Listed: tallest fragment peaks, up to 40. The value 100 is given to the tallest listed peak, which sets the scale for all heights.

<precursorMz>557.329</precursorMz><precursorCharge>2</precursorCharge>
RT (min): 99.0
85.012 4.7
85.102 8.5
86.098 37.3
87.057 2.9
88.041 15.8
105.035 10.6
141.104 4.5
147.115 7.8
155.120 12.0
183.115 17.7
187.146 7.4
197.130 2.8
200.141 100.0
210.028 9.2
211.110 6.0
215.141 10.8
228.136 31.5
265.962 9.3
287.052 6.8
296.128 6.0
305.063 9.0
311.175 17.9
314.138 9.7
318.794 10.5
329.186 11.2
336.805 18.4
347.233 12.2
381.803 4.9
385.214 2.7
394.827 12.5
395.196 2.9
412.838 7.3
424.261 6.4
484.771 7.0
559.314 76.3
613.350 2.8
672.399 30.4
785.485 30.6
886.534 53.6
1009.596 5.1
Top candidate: NLTLLPDTVK
Conf.: very strong, 99%
Mods: none | Elemental formula: C50H88N12O16 | Explained intensity: 74% | Backbone bonds with an ion: 6 of 9 | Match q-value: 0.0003 | Observed mass: 1112.643 Da | Residues the ladder does not order: N1-L2, P6-D7, T8-V9
Annotation:
- a2, 200.14
- y5, 559.31
- y8, 886.53
- L/I immonium, 86.10
- b2, 228.14
- y7, 785.49
- y6, 672.40
- b3-H2O, 311.18
- D immonium, 88.04
- y3, 347.23
- b3, 329.19
- LT internal, 215.14
- PDT internal, 314.14
- y1, 147.12
- LT-CO internal, 187.15
- b4-H2O, 424.26
- PDT-H2O internal, 296.13
- b2-NH3, 211.11
- a1, 87.06
- LT-H2O internal, 197.13

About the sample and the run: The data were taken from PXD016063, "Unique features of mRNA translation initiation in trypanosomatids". Species in the dataset: Leishmania tarentolae and Trypanosoma cruzi strain CL Brener. The study determines the cryo-EM structure of the 43S pre-initiation complex from Trypanosoma cruzi and compares features with mammals. Mass spectrometry identified the protein composition of purified initiation complexes, including a kinetoplastid-specific DDX60-like helicase. Cleaved with trypsin. Instrument for these spectra: Q Exactive.